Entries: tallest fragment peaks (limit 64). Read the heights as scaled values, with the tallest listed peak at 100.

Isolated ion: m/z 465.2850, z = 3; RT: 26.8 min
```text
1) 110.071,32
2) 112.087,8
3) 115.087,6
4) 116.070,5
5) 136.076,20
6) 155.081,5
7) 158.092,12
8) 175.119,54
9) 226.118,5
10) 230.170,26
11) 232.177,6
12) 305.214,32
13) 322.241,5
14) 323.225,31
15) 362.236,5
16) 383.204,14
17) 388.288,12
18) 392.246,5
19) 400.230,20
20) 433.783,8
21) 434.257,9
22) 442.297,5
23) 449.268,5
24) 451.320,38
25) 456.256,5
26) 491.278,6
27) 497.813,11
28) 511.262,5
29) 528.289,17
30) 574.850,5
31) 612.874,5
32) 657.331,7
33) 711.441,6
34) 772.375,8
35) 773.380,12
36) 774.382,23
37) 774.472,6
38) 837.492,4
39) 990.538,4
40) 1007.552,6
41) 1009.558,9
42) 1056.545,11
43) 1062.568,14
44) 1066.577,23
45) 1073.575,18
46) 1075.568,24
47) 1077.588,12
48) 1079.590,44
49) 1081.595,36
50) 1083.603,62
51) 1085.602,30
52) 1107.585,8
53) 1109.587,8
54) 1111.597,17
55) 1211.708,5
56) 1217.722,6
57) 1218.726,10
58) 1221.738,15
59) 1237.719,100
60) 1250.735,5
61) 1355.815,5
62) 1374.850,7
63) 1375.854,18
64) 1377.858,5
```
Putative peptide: [TMTpro]-K[TMTpro]EQPGAR (99%)
Modified residues: a TMTpro tag on the N-terminus and a TMTpro tag on K1; Elemental formula: C48[13C]14H106N14[15N]4O17; Calculated monoisotopic mass: 1392.8334 Da; Protein: Nonsense-mediated mRNA decay factor SMG5 (Smg5, Q6ZPY2); Taxon: Mus musculus; Measured neutral mass: 1392.833 Da; Stretches of unproven order: P4-G5
Explained peaks: immonium R-NH3 112.087, y(1)-NH3 158.092, y(1) 175.119, tag ion 305.214, y(4)-NH3 383.204, y(4) 400.230, b(2)²⁺ 433.783, b(3)²⁺ 497.813, y(5)-NH3 511.262, y(5) 528.289, b(5)²⁺ 574.850, y(6) 657.331

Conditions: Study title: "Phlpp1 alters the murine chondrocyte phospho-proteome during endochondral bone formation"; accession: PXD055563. The sample was sourced from Mus musculus. Proteins were proteolysed with trypsin. Data acquired on Orbitrap Fusion Lumos.